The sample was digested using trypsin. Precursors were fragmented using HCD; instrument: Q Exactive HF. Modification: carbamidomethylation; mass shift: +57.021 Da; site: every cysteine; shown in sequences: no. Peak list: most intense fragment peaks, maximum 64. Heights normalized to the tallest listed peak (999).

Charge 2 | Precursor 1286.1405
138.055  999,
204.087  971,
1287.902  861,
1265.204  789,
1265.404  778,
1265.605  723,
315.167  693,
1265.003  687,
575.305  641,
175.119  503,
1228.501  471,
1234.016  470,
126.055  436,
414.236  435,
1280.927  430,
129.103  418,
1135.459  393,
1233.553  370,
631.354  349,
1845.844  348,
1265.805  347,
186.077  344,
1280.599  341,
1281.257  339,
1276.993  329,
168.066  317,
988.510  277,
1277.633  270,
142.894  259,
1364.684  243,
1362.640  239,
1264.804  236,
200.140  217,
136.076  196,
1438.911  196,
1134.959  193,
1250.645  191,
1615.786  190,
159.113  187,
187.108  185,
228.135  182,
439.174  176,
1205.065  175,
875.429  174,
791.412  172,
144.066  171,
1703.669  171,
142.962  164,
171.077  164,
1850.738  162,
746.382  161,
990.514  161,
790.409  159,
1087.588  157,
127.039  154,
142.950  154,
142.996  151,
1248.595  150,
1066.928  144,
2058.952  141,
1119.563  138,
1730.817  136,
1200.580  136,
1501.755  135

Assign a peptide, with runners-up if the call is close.
SVQVVNVN[Deamidated]DNHNYVLEDNTLQR (probable, 95%)

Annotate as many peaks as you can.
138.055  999 [?],
204.087  971 [?],
1287.902  861 [?],
1265.204  789 [?],
1265.404  778 [?],
1265.605  723 [?],
315.167  693 [b3],
1265.003  687 [?],
575.305  641 [?],
175.119  503 [y1],
1228.501  471 [?],
1234.016  470 [?],
126.055  436 [?],
414.236  435 [b4],
1280.927  430 [?],
129.103  418 [?],
1135.459  393 [?],
1233.553  370 [?],
631.354  349 [y5],
1845.844  348 [y15],
1265.805  347 [?],
186.077  344 [?],
1280.599  341 [?],
1281.257  339 [?],
1276.993  329 [?],
168.066  317 [?],
988.510  277 [y8],
1277.633  270 [?],
142.894  259 [?],
1364.684  243 [y11],
1362.640  239 [?],
1264.804  236 [?],
200.140  217 [?],
136.076  196 [imm. Y],
1438.911  196 [?],
1134.959  193 [?],
1250.645  191 [y10],
1615.786  190 [y13],
159.113  187 [a2],
187.108  185 [b2],
228.135  182 [?],
439.174  176 [?],
1205.065  175 [?],
875.429  174 [y7],
791.412  172 [?],
144.066  171 [?],
1703.669  171 [?],
142.962  164 [?],
171.077  164 [?],
1850.738  162 [?],
746.382  161 [y6],
990.514  161 [?],
790.409  159 [?],
1087.588  157 [y9],
127.039  154 [?],
142.950  154 [?],
142.996  151 [?],
1248.595  150 [?],
1066.928  144 [?],
2058.952  141 [y17],
1119.563  138 [?],
1730.817  136 [y14],
1200.580  136 [?],
1501.755  135 [y12]

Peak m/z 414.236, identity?
Peak at m/z 414.236, assigned b4: the first 4 residues (SVQV), charge 1+.

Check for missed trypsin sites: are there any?
There are none.

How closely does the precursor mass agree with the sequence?
The mass error is +11.8 ppm, as the calculated m/z is 1286.1253.

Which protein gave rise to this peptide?
GB1/RHD3-type G domain-containing protein (101737960, A0A8R2ANI8), residues 6 to 27.